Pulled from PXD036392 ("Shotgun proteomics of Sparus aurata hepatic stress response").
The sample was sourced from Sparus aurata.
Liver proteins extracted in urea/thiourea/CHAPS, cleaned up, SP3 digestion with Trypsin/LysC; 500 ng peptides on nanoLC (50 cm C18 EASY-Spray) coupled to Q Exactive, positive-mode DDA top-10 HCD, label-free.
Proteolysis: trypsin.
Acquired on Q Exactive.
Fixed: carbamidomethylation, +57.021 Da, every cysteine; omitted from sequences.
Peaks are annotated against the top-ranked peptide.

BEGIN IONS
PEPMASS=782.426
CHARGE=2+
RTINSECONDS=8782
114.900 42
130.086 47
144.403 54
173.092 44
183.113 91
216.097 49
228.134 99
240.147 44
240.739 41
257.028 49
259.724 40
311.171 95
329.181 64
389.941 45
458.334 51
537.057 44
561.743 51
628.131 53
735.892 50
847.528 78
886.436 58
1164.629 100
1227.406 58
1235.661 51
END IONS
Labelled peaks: y(4) 458.334, y(7) 847.528, y(10) 1164.629, y(11) 1235.661, b(2) 228.134, b(3) 329.181, y(1)-NH3 130.086, b(3)-H2O 311.171, internal-TA 173.092, internal-NT 216.097
Potential peptides:
1. LNTAADMFLEVVLK [good]
Formula: C71H118N16O21S; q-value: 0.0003; Protein: malate synthase (ugl, A0A671VCU3); Position in protein: 536-549; Organism: Sparus aurata; Residues whose order the peaks leave open: L1-N2, A5-M7, F8-E10, V11-K14